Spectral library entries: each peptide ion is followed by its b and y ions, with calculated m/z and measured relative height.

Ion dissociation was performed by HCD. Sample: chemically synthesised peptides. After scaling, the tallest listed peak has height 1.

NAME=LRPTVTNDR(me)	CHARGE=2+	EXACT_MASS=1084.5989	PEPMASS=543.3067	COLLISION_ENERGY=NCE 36
│ m/z (Th) │ RA │ assignment │
│ 189.135 │ 0.590 │ y(1) │
│ 270.192 │ 0.350 │ b(2) │
│ 304.162 │ 0.020 │ y(2) │
│ 408.714 │ 0.170 │ y(7)++ │
│ 418.204 │ 0.010 │ y(3) │
│ 486.765 │ 0.040 │ y(8)++ │
│ 519.252 │ 0.100 │ y(4) │
│ 567.361 │ 0.060 │ b(5) │
│ 618.321 │ 0.110 │ y(5) │
│ 668.409 │ 0.040 │ b(6) │
│ 719.368 │ 0.220 │ y(6) │
│ 782.452 │ 0.050 │ b(7) │
│ 816.421 │ 1.000 │ y(7) │
│ 897.479 │ 0.330 │ b(8) │

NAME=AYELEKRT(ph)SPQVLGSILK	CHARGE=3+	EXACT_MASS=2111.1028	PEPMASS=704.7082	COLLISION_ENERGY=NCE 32
│ m/z (Th) │ RA │ assignment │
│ 147.113 │ 0.880 │ y(1) │
│ 235.108 │ 1.000 │ b(2) │
│ 260.197 │ 0.520 │ y(2) │
│ 364.150 │ 0.580 │ b(3) │
│ 373.281 │ 0.070 │ y(3) │
│ 460.313 │ 0.100 │ y(4) │
│ 477.234 │ 0.170 │ b(4) │
│ 477.803 │ 0.270 │ y(9)++ │
│ 517.334 │ 0.360 │ y(5) │
│ 536.247 │ 0.080 │ b(8)++ │
│ 606.277 │ 0.140 │ b(5) │
│ 630.419 │ 0.370 │ y(6) │
│ 689.876 │ 0.150 │ y(12)++ │
│ 692.319 │ 0.130 │ b(11)++ │
│ 729.487 │ 0.360 │ y(7) │
│ 741.853 │ 0.170 │ b(12)++ │
│ 753.924 │ 0.440 │ y(13)++ │
│ 798.395 │ 0.220 │ b(13)++ │
│ 818.445 │ 0.320 │ y(14)++ │
│ 870.422 │ 0.360 │ b(15)++ │
│ 874.987 │ 0.470 │ y(15)++ │
│ 926.964 │ 0.210 │ b(16)++ │
│ 939.508 │ 0.630 │ y(16)++ │
│ 954.598 │ 0.500 │ y(9) │
│ 983.506 │ 0.090 │ b(17)++ │
│ 1041.630 │ 0.250 │ y(10) │

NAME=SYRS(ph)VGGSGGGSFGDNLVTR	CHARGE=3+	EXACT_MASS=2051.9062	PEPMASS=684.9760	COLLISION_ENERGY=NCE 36
│ m/z (Th) │ RA │ assignment │
│ 175.119 │ 0.140 │ y(1) │
│ 251.103 │ 0.020 │ b(2) │
│ 276.167 │ 0.180 │ y(2) │
│ 375.235 │ 0.190 │ y(3) │
│ 407.204 │ 0.070 │ b(3) │
│ 461.243 │ 0.020 │ y(8)++ │
│ 488.319 │ 0.110 │ y(4) │
│ 574.202 │ 0.030 │ b(4) │
│ 602.362 │ 0.370 │ y(5) │
│ 717.389 │ 0.210 │ y(6) │
│ 774.410 │ 1.000 │ y(7) │
│ 787.313 │ 0.060 │ b(7) │
│ 874.345 │ 0.020 │ b(8) │
│ 921.479 │ 0.350 │ y(8) │
│ 931.367 │ 0.020 │ b(9) │
│ 988.388 │ 0.030 │ b(10) │
│ 1008.511 │ 0.090 │ y(9) │
│ 1045.410 │ 0.040 │ b(11) │
│ 1065.532 │ 0.080 │ y(10) │
│ 1122.554 │ 0.040 │ y(11) │
│ 1132.442 │ 0.030 │ b(12) │
│ 1179.575 │ 0.040 │ y(12) │

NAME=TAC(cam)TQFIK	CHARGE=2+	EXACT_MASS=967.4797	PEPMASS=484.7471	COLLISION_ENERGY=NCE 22
│ m/z (Th) │ RA │ assignment │
│ 147.113 │ 0.100 │ y(1) │
│ 173.092 │ 0.420 │ b(2) │
│ 260.197 │ 0.040 │ y(2) │
│ 333.123 │ 0.050 │ b(3) │
│ 398.705 │ 0.360 │ y(6)++ │
│ 407.265 │ 0.040 │ y(3) │
│ 434.223 │ 0.090 │ y(7)++ │
│ 535.324 │ 0.050 │ y(4) │
│ 562.229 │ 0.010 │ b(5) │
│ 636.372 │ 0.240 │ y(5) │
│ 709.297 │ 0.020 │ b(6) │
│ 796.402 │ 1.000 │ y(6) │
│ 822.381 │ 0.040 │ b(7) │
│ 867.439 │ 0.090 │ y(7) │